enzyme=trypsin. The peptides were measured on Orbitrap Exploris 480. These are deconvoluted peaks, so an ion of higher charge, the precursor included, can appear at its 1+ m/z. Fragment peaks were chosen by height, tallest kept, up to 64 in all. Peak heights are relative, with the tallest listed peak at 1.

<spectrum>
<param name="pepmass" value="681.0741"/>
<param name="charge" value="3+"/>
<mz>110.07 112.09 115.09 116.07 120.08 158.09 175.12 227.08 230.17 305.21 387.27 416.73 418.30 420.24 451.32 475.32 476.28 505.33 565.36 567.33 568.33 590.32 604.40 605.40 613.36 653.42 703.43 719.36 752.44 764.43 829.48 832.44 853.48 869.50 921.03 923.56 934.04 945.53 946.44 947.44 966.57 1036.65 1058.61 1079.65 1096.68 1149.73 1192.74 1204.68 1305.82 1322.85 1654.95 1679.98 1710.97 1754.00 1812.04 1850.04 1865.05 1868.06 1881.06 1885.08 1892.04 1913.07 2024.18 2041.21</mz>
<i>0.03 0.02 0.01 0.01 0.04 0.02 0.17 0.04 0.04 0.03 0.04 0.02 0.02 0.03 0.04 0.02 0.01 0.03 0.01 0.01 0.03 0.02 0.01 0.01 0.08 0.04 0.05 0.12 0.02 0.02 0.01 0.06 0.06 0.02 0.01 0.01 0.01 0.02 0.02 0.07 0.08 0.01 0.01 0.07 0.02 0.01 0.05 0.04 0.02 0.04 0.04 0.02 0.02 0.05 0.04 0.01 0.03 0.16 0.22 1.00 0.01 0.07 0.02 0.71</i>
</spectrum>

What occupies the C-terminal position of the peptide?
Arginine (R).

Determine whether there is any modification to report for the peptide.
Yes. Reportable: a TMTpro tag on the N-terminus.

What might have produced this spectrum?
(+304.21)-GNNELLLLTRPEVIR
Match confidence: 99%

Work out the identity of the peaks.
175.12 (y1) | 387.27 (y3) | 613.36 (y5) | 1096.68 (y9) | 1322.85 (y11) | 1679.98 (y14) | 476.28 (b2) | 590.32 (b3) | 719.36 (b4) | 832.44 (b5) | 945.53 (b6) | 1058.61 (b7) | 1654.95 (b12) | 1754.00 (b13) | 934.04 (b14++) | 158.09 (y1-NH3) | 752.44 (y6-NH3) | 853.48 (y7-NH3) | 966.57 (y8-NH3) | 1079.65 (y9-NH3) | 1192.74 (y10-NH3) | 1305.82 (y11-NH3) | 653.42 (y11-NH3++) | 2041.21 (parent) | 112.09 (R-NH3 immonium) | 305.21 (whole tag)

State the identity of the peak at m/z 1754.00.
The peak at m/z 1754.00 comes from b13, that is, the first 13 residues (GNNELLLLTRPEV), charge 1+.

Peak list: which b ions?
b2, b3, b4, b5, b6, b7, b12, b13 and b14.

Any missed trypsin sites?
None were missed.